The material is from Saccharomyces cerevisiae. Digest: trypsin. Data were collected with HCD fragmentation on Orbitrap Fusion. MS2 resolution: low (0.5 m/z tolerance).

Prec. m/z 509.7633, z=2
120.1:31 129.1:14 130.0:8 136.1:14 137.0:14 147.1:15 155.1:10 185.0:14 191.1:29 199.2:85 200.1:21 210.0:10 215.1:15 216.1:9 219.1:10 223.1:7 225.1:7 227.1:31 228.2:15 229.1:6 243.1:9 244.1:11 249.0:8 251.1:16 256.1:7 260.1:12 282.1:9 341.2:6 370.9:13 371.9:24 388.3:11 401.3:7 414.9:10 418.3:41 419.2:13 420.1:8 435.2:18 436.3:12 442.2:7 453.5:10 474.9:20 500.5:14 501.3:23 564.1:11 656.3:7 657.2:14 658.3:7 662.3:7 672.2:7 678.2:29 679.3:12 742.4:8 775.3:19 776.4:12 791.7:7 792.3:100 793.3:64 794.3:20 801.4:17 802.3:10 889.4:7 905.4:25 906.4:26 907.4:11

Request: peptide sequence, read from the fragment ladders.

Given a precursor m/z of 509.7633 and a charge of 2+, the neutral mass equals 1017.512 Da.

The y-ion series, read from the C-terminus, with a start of 19.018 (water plus a proton):
y ion 185.0: +166.0 = an unread stretch
y ion 435.2: +250.2 = a gap consistent with H + L/I, or S + Y
y ion 564.1: +128.9 = E
y ion 678.2: +114.1 = N
y ion 792.3: +114.1 = N
y ion 905.4: +113.1 = L/I
From the last y ion to the intact peptide (MH+): 113.1 = L/I

b ladder (N-terminus first), start = proton (1.007):
b2 227.1: +226.1 = a gap consistent with E + P, or L/I + L/I
b3 341.2: +114.1 = N

From these steps alone: LLNNE[gap 250.2][gap 166.0]. Each L may be isoleucine.

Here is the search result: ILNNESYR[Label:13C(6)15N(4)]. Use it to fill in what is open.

250.2 Da is SY, whose residues add up to 250.095.
166.0 Da is R[Label:13C(6)15N(4)], whose residues add up to 166.109.
Its calculated mass is 1017.512 Da, and the precursor gives 1017.512.

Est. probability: 0.99
Assignments: 792.3 -> y6, 199.2 -> a2, 793.3 -> y6 M+1, 227.1 -> b2, 678.2 -> y5, 905.4 -> y7, 435.2 -> y3, 185.0 -> y1, 136.1 -> imm(Y), 679.3 -> y5 M+1, 564.1 -> y4, 341.2 -> b3